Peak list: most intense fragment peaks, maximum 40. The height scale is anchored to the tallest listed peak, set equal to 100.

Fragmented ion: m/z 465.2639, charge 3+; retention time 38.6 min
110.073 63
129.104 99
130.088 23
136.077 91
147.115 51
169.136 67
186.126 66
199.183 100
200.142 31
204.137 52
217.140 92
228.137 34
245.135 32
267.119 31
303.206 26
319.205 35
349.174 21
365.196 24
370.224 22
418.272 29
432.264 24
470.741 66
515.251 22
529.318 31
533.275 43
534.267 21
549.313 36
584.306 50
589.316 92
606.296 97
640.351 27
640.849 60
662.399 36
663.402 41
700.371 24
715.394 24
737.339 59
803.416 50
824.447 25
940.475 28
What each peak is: y1 +K at 147.115 | y2 +G at 204.137 | y3 +V at 303.206 | y6 +AEH at 640.351 | y7 +Y at 803.416 | y8 +H at 940.475 | y8(2+) at 470.741 | y10(2+) +NL at 584.306 | y11(2+) +L at 640.849 | y1-H2O at 129.104 | y1-NH3 at 130.088 | y2-H2O at 186.126 | a2 at 199.183 | NLH internal at 365.196 | immonium H at 110.073 | immonium Y at 136.077
Proposed sequence: LLNLHYAEHVGK
Confidence: 0.99
Mods: none
Share of listed intensity explained: 47%
Cleavages seen: 8 of 11
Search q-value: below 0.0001
Precursor neutral mass: 1392.770 Da
Order not fixed by the main ion series: N3-L4, A7-H9

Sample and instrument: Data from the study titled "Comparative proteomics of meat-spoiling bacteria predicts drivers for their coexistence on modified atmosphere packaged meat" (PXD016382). Sample details: material: bacterial cells; medium: meat simulation medium; time: exponential growth phase. Digested with trypsin. How were the spectra acquired? On Q Exactive HF-X, using HCD.